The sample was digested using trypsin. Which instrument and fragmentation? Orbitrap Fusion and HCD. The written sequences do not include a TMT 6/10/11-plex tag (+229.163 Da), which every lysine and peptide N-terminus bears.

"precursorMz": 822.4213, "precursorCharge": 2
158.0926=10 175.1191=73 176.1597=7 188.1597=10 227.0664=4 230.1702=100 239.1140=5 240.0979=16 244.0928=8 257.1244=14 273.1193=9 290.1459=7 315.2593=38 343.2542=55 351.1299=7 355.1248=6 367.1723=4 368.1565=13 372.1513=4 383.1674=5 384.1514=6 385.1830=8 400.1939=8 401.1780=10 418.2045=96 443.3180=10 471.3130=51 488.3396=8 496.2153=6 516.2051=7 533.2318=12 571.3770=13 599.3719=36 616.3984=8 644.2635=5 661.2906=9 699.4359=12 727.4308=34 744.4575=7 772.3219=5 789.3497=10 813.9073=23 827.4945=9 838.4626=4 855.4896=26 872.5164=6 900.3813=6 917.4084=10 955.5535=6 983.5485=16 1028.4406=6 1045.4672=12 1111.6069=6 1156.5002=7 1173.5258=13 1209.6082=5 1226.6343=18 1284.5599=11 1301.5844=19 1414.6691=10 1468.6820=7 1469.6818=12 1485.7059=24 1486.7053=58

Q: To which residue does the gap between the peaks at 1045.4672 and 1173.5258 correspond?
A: The observed gap, 128.0586, agrees with the residue mass of glutamine (Q), 128.0586.

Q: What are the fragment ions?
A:
* 175.12 = y1 +R
* 290.15 = y2 +D
* 418.20 = y3 +Q
* 533.23 = y4 +D
* 661.29 = y5 +Q
* 789.35 = y6 +Q
* 917.41 = y7 +Q
* 1045.47 = y8 +Q
* 1173.53 = y9 +Q
* 1301.58 = y10 +Q
* 343.25 = b1 +L
* 471.31 = b2 +Q
* 599.37 = b3 +Q
* 727.43 = b4 +Q
* 855.49 = b5 +Q
* 983.55 = b6 +Q
* 1111.61 = b7 +Q
* 1226.63 = b8 +D
* 158.09 = y1-NH3
* 273.12 = y2-NH3
* 400.19 = y3-H2O
* 401.18 = y3-NH3
* 516.21 = y4-NH3
* 644.26 = y5-NH3
* 772.32 = y6-NH3
* 900.38 = y7-NH3
* 1028.44 = y8-NH3
* 1156.50 = y9-NH3
* 1284.56 = y10-NH3
* 838.46 = b5-NH3
* 1209.61 = b8-NH3
* 315.26 = a1
* 443.32 = a2
* 571.38 = a3
* 699.44 = a4
* 827.49 = a5
* 955.55 = a6
* 813.91 = prec-NH3++
* 244.09 = internal QD
* 257.12 = internal QQ
* 372.15 = internal QQD
* 385.18 = internal QQQ
* 230.17 = cleaved tag

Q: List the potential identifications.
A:
1) LQQQQQQDQDR - 99%